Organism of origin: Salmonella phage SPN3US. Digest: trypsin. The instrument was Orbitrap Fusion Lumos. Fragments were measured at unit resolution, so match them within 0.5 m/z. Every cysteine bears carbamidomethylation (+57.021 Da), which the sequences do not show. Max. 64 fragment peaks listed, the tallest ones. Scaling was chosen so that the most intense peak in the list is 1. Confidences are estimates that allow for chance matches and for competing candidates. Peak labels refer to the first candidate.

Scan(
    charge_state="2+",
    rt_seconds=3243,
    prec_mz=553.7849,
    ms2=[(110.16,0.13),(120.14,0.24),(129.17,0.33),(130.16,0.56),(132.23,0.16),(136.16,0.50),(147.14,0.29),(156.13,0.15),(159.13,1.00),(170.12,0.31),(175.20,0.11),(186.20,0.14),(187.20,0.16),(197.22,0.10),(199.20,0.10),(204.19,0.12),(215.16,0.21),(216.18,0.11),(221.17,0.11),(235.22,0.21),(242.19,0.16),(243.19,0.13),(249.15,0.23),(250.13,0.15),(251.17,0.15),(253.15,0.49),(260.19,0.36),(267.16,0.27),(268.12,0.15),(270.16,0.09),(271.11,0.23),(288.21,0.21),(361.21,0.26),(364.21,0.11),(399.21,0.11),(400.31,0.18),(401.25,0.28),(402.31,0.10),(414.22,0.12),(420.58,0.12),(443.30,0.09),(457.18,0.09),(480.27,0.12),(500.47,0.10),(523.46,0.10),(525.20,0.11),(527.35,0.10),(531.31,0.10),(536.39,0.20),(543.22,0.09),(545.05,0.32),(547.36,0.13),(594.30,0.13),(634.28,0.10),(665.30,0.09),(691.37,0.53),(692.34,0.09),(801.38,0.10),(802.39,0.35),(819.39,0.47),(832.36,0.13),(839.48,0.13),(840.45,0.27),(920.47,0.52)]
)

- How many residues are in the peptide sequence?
  A total of 9 residues.

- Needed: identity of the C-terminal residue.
  Residue: lysine (K).

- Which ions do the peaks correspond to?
  147.14 = y1, 260.19 = y2, 361.21 = y3, 547.36 = y4, 634.28 = y5, 691.37 = y6, 819.39 = y7, 920.47 = y8, 288.21 = b2, 129.17 = y1-H2O, 242.19 = y2-H2O, 801.38 = y7-H2O, 802.39 = y7-NH3, 270.16 = b2-H2O, 399.21 = b3-NH3, 543.22 = b5-NH3, 545.05 = precursor-H2O++, 692.34 = y6 isotope

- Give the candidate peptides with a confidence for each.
  WTQGSWTLK (0.99)

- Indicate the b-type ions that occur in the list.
  b2.

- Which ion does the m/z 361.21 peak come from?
  The signal at m/z 361.21 corresponds to y3, namely the last 3 residues (TLK), charge 1+.

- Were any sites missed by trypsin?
  None present.